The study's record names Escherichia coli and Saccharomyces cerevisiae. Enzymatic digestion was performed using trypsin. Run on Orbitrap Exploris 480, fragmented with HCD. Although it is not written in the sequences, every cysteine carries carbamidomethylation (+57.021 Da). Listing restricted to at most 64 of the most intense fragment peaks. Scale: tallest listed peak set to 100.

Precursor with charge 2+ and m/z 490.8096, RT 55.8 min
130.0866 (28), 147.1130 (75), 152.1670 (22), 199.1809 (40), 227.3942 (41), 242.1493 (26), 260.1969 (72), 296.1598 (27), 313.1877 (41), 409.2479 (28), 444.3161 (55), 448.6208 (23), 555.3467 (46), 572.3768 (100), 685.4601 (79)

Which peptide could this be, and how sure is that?
#1 [Gln->pyro-Glu]-QAIIQAIIK - 0.99

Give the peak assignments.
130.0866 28 y1-NH3
147.1130 75 y1
152.1670 22 unassigned
199.1809 40 unassigned
227.3942 41 unassigned
242.1493 26 IQ internal
260.1969 72 y2
296.1598 27 b3
313.1877 41 IQA internal
409.2479 28 b4
444.3161 55 y4
448.6208 23 unassigned
555.3467 46 y5-NH3
572.3768 100 y5
685.4601 79 y6

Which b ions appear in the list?
b3 and b4.

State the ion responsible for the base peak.
Peak at m/z 572.3768, assigned y5: the last 5 residues (QAIIK), charge 1+.

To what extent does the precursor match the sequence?
m/z calculated: 490.8106. Resulting error: -2.0 ppm.

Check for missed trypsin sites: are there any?
None were missed.